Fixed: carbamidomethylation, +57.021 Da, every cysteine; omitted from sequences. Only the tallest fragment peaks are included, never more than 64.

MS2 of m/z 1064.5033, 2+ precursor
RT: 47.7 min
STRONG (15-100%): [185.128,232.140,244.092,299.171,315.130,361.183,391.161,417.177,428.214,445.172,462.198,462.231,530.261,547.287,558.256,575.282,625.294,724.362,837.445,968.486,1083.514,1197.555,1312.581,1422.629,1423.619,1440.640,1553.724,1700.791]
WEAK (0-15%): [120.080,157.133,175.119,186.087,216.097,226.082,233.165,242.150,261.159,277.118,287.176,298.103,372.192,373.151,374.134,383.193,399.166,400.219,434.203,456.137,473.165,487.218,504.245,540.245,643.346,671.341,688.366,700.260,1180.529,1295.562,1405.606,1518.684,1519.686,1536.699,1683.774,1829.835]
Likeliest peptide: IANEFLQDNDMIVYTEGR - almost certain, 99%
Mods: none
Theoretical neutral mass: 2126.9943 Da
Bond coverage: 16 of 17
Order not shown by the fragments: I1-A2
Annotated peaks: 625.294 is y5 | 1440.640 is y12 | 1312.581 is y11 | 1553.724 is y13 | 724.362 is y6 | 1197.555 is y10 | 968.486 is y8 | 462.231 is y4 | 1423.619 is y12-NH3 | 391.161 is internal NEF | 232.140 is y2 | 244.092 is internal NE | 1700.791 is y14 | 315.130 is internal ANE | 837.445 is y7 | 299.171 is b3 | 575.282 is b5 | 428.214 is b4 | 1083.514 is y9 | 361.183 is y3 | 185.128 is b2 | 1422.629 is y12-H2O | 462.198 is internal ANEF | 558.256 is b5-NH3 | 547.287 is a5 | 186.087 is internal AN | 504.245 is internal NEFL | 277.118 is internal EF | 226.082 is internal NE-H2O | 261.159 is internal FL | 400.219 is a4 | 373.151 is internal NEF-H2O | 120.080 is imm F | 216.097 is internal NE-CO | 157.133 is a2 | 1829.835 is y15 | 175.119 is y1 | 1295.562 is y11-NH3 | 473.165 is internal QDND | 233.165 is internal FL-CO | 1536.699 is y13-NH3 | 1180.529 is y10-NH3 | 1683.774 is y14-NH3 | 688.366 is b6 | 242.150 is internal LQ | 671.341 is b6-NH3

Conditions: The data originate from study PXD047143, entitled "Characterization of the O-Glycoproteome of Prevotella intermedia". Source species: Prevotella intermedia ATCC 25611 = DSM 20706. Sample conditions: strain: ATCC 25611. Digestion enzyme: trypsin. Instrument = Orbitrap Fusion Lumos.